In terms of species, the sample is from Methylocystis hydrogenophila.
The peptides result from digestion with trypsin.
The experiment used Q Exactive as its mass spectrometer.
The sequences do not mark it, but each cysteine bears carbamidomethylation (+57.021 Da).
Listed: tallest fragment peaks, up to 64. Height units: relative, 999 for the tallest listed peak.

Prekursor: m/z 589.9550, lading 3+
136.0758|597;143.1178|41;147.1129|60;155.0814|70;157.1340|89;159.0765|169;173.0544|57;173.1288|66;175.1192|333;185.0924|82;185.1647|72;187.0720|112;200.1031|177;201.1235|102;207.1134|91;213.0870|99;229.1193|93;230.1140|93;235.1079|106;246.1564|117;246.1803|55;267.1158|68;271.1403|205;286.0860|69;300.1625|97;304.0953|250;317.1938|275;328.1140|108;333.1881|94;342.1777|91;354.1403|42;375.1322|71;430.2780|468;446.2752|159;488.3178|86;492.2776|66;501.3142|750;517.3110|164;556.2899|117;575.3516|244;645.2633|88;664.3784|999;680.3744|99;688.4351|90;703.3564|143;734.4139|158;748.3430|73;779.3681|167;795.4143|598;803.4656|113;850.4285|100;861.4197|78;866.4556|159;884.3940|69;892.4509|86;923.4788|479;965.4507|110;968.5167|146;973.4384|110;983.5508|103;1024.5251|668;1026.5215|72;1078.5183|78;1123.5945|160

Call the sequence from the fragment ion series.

A neutral mass of 1766.843 Da follows from the precursor at m/z 589.9550 with charge 3+.

Reading from the C-terminal end, the y series starts at water plus a proton (19.018):
y1 175.1192: +156.1014 = R
y2 246.1564: +71.0372 = A
y3 317.1938: +71.0374 = A
y4 430.2780: +113.0842 = L/I
y5 501.3142: +71.0362 = A
y6 664.3784: +163.0642 = Y
y7 795.4143: +131.0359 = M
y8 866.4556: +71.0413 = A
y9 923.4788: +57.0232 = G
y10 1024.5251: +101.0463 = T
y11 1123.5945: +99.0694 = V
From the last y ion to the intact peptide (MH+): 644.26 = a gap of unknown composition

b ladder, starting at 1.007 for a proton, read from the N-terminus:
b2 173.0544: +172.0471 = a gap that may be D + G (this step gives no order)
b3 304.0953: +131.0409 = M
b4 375.1322: +71.0369 = A
b? 645.2633: +270.1311 = a gap that may be N + R (this step gives no order)
b? 973.4384: +328.1751 = a gap of unknown composition

Putting the steps together: (172.0471 Da)MA(270.1311 Da)VTGAMYALAAR. This is not a full sequence. Leu and Ile weigh the same, so both are written L.

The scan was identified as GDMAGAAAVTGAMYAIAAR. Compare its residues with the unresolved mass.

172.0471 Da is GD, whose residues add up to 172.048.
270.1311 Da is GAAA, whose residues add up to 270.133.
Its calculated mass is 1766.844 Da, and the precursor gives 1766.843.

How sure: very strong, 99%
Ion assignments: 664.3784 -> y6, 501.3142 -> y5, 1024.5251 -> y10, 795.4143 -> y7, 136.0758 -> imm. Y, 923.4788 -> y9, 430.2780 -> y4, 175.1192 -> y1, 317.1938 -> y3, 304.0953 -> b3, 271.1403 -> int. AGAA, 200.1031 -> int. AGA, 159.0765 -> int. TG, 1123.5945 -> y11, 866.4556 -> y8, 246.1564 -> y2, 973.4384 -> b12, 235.1079 -> int. YA, 201.1235 -> int. VT, 230.1140 -> int. TGA, 207.1134 -> int. YA-CO, 645.2633 -> b8, 375.1322 -> b4, 286.0860 -> b3-H2O, 884.3940 -> b11-H2O, 173.1288 -> int. VT-CO, 173.0544 -> b2
Further peaks fit a co-eluting peptide: DPDFFAFYR (2+, m/z 589.27): 213.0870 -> b2, 328.1140 -> b3, 556.2899 -> y4, 703.3564 -> y5, 850.4285 -> y6, 965.4507 -> y7